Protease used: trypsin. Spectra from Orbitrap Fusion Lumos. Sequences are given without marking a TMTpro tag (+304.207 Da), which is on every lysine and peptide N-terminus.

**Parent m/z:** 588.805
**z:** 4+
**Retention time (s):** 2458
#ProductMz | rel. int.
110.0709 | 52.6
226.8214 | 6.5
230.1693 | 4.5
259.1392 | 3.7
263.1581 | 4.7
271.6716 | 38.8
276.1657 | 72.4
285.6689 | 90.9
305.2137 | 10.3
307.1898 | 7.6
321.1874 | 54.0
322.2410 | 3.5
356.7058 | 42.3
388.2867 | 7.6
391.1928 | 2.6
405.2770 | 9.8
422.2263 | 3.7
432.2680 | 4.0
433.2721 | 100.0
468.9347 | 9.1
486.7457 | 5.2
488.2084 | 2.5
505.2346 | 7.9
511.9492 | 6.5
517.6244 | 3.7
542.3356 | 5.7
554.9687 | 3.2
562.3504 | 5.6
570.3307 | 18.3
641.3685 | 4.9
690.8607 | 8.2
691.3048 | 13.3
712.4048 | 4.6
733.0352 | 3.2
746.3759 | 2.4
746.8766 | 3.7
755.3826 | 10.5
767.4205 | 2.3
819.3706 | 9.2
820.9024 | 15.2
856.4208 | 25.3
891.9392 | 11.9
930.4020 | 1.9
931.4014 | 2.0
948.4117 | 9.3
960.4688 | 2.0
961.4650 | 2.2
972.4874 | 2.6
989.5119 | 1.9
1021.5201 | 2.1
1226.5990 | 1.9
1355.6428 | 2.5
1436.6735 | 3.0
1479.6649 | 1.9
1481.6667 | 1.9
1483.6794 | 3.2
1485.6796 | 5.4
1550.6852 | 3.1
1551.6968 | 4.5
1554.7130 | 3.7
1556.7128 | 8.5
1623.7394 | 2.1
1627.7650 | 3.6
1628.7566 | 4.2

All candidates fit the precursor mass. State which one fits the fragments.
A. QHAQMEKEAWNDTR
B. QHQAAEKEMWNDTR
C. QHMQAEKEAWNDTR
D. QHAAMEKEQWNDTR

Best fit: D

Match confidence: 99%
Matched peaks: b1 at 433.2721; b2++ at 285.6689; y2 at 276.1657; b3++ at 321.1874; immonium H at 110.0709; b4++ at 356.7058; y11++ at 856.4208; b2 at 570.3307; y10++ at 820.9024; y12++ at 891.9392; y9++ at 755.3826; whole tag at 305.2137; a1 at 405.2770; y7 at 948.4117; y6 at 819.3706; b7+++ at 468.9347; y8++ at 690.8607; y4 at 505.2346; b8+++ at 511.9492; a2 at 542.3356; internal EK at 562.3504; b6++ at 486.7457; b3 at 641.3685; b4 at 712.4048; y9-NH3++ at 746.8766; y2-NH3 at 259.1392; b5++ at 422.2263; y3 at 391.1928; b6 at 972.4874; y4-NH3 at 488.2084; y9-H2O++ at 746.3759; b8++ at 767.4205; y13++ at 960.4688; y7-H2O 13C at 931.4014; y7-H2O at 930.4020